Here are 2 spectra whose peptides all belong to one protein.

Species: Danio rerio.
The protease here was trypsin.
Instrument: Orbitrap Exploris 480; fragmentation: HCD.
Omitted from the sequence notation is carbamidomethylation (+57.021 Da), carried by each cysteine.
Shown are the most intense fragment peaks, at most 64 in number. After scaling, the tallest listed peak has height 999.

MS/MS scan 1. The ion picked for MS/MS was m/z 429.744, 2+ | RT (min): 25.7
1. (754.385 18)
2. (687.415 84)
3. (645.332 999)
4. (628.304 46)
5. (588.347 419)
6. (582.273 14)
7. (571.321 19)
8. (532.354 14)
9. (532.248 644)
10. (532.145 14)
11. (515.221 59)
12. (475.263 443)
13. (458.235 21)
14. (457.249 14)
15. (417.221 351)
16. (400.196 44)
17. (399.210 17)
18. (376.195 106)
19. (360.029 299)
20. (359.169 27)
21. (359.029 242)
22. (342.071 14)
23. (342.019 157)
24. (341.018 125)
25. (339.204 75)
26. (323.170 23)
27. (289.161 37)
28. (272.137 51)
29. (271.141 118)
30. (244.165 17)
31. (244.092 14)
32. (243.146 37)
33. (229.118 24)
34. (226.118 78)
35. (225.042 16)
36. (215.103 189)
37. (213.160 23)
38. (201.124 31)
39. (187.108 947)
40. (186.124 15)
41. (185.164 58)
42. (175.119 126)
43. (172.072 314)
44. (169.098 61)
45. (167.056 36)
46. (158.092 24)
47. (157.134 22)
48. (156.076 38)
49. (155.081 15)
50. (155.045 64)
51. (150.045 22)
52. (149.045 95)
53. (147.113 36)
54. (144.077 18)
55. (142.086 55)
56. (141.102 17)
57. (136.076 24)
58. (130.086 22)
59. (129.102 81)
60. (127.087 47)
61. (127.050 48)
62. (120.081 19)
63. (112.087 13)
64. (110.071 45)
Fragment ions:
175.119 → y1
289.161 → y2
376.195 → y3
475.263 → y4
588.347 → y5
687.415 → y6
172.072 → b2
271.141 → b3
158.092 → y1-NH3
272.137 → y2-NH3
359.169 → y3-NH3
457.249 → y4-H2O
458.235 → y4-NH3
571.321 → y5-NH3
155.045 → b2-NH3
144.077 → a2
243.146 → a3
112.087 → immonium R-NH3
First choice: GNVIVSNR (confidence 0.99)

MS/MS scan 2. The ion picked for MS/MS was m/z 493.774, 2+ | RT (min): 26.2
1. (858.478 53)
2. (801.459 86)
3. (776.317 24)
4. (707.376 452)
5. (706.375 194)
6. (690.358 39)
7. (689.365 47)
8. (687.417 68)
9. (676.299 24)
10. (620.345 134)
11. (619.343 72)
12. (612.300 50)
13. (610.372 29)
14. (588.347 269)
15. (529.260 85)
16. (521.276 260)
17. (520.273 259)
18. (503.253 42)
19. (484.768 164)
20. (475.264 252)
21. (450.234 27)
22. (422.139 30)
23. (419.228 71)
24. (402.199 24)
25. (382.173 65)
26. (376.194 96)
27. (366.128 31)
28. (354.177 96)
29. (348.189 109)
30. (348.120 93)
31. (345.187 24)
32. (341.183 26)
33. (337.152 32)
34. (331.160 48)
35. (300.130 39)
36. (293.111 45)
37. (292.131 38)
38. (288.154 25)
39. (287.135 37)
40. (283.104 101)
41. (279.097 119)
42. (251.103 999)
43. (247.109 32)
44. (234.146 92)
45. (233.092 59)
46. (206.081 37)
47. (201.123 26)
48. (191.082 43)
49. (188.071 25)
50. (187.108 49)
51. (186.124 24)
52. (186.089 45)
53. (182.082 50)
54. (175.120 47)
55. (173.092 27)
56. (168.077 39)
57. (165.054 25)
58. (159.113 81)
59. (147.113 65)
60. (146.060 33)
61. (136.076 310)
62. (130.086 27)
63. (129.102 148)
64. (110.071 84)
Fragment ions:
175.120 → y1
376.194 → y3
475.264 → y4
588.347 → y5
687.417 → y6
801.459 → y7
858.478 → y8
186.089 → b2
300.130 → b3
168.077 → b2-H2O
283.104 → b3-NH3
382.173 → b4-NH3
484.768 → parent-H2O++
First choice: QGNVIVSNR (confidence 0.99)

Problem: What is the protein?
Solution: Claudin (cldn15la, B8JLG4).

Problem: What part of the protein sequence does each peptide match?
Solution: QGNVIVSNR (35-43), GNVIVSNR (36-43).

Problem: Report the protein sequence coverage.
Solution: 4%, that is 9 of 219 residues.